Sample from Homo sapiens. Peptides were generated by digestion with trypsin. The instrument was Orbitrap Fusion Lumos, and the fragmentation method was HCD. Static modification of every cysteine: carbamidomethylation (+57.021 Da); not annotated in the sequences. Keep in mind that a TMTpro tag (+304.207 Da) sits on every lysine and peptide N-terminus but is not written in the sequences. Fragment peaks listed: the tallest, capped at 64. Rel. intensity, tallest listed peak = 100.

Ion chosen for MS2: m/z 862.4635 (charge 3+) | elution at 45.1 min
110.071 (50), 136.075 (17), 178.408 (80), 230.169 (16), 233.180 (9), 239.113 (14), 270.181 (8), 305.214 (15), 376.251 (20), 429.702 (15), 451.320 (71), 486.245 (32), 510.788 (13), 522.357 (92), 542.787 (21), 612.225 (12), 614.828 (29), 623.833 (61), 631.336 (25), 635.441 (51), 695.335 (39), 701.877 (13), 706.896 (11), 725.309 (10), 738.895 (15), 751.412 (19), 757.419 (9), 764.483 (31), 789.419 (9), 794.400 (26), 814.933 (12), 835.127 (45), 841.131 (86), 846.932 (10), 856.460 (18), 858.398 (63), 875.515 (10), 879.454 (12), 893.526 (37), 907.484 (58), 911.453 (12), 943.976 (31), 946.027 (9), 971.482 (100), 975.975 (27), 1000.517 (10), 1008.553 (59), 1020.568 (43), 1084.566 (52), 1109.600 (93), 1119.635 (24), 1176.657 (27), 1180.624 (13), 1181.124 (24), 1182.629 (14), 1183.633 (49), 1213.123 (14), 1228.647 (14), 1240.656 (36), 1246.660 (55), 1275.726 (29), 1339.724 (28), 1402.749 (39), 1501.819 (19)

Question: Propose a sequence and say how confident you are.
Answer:
1. AM[+15.9949]GDYLIVGVHTDEEIAK (prob. 0.99)

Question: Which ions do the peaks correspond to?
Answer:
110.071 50 Imm-H
136.075 17 Imm-Y
178.408 80 ?
230.169 16 ?
233.180 9 ?
239.113 14 HT internal
270.181 8 IVG internal
305.214 15 cleaved tag
376.251 20 b1
429.702 15 ?
451.320 71 y1
486.245 32 ?
510.788 13 ?
522.357 92 y2
542.787 21 ?
612.225 12 ?
614.828 29 y8-H2O 2+
623.833 61 y8 2+
631.336 25 b4-CH4SO
635.441 51 y3
695.335 39 b4
701.877 13 y10 2+
706.896 11 ?
725.309 10 ?
738.895 15 b11 2+
751.412 19 y11 2+
757.419 9 ?
764.483 31 y4
789.419 9 b12 2+
794.400 26 b5-CH4SO
814.933 12 ?
835.127 45 ?
841.131 86 p-CH4SO 3+
846.932 10 b13 2+
856.460 18 p-H2O 3+
858.398 63 b5
875.515 10 y5-H2O
879.454 12 ?
893.526 37 y5
907.484 58 b6-CH4SO
911.453 12 b14 2+
943.976 31 ?
946.027 9 y14 2+
971.482 100 b6
975.975 27 b15 2+
1000.517 10 ?
1008.553 59 y6
1020.568 43 b7-CH4SO
1084.566 52 b7
1109.600 93 y7
1119.635 24 b8-CH4SO
1176.657 27 b9-CH4SO
1180.624 13 ?
1181.124 24 ?
1182.629 14 ?
1183.633 49 b8
1213.123 14 ?
1228.647 14 y8-H2O
1240.656 36 b9
1246.660 55 y8
1275.726 29 b10-CH4SO
1339.724 28 b10
1402.749 39 y10
1501.819 19 y11

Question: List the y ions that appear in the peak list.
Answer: y1, y2, y3, y4, y5, y6, y7, y8, y10, y11 and y14.

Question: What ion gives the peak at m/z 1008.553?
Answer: Identity of m/z 1008.553: y6 - the last 6 residues (DEEIAK), charge 1+.